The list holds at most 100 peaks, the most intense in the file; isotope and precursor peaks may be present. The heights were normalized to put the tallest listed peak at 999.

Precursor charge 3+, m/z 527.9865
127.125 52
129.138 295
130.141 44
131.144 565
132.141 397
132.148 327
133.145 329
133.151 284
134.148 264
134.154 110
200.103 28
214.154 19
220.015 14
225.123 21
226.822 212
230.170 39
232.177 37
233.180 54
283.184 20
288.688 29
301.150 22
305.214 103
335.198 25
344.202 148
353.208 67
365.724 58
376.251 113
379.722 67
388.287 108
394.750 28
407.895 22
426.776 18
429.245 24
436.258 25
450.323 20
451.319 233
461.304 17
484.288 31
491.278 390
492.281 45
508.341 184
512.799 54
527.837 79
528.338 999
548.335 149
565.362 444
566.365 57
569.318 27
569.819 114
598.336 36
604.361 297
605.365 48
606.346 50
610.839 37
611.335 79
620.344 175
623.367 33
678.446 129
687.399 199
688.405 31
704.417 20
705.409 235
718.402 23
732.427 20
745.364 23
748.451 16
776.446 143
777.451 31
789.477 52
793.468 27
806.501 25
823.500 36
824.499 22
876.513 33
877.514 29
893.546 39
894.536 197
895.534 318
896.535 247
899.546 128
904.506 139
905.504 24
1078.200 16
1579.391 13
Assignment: (+304.21)-AN(+0.98)LTAQINK(+304.21)
Probability: 99%
Other possibilities: none close
Modified residues: a TMTpro tag on the N-terminus, deamidation on N2 and a TMTpro tag on K9 | Molecular formula: C57[13C]14H122N14[15N]4O21 | Explained intensity: 58% | Bond coverage: 8 of 8 | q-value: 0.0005 | Neutral mass: 1580.938 Da
Fragment matches:
* 127.125 = reporter
* 129.138 = reporter
* 130.141 = reporter
* 131.144 = reporter
* 132.141 = reporter
* 132.148 = reporter
* 133.145 = reporter
* 133.151 = reporter
* 134.148 = reporter
* 134.154 = reporter
* 200.103 = int. AQ
* 283.184 = y2 2+
* 301.150 = int. TAQ
* 305.214 = intact tag
* 376.251 = b1
* 451.319 = y1
* 491.278 = b2
* 492.281 = b2 M+1
* 548.335 = y2-NH3
* 565.362 = y2
* 566.365 = y2 M+1
* 604.361 = b3
* 605.365 = b3 M+1
* 678.446 = y3
* 687.399 = b4-H2O
* 688.405 = b4-H2O M+1
* 705.409 = b4
* 748.451 = a5
* 776.446 = b5
* 777.451 = b5 M+1
* 789.477 = y4-NH3
* 806.501 = y4
* 876.513 = a6
* 877.514 = a6 M+1
* 904.506 = b6
* 905.504 = b6 M+1

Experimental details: The digestion used trypsin. The data come from Orbitrap Fusion Lumos.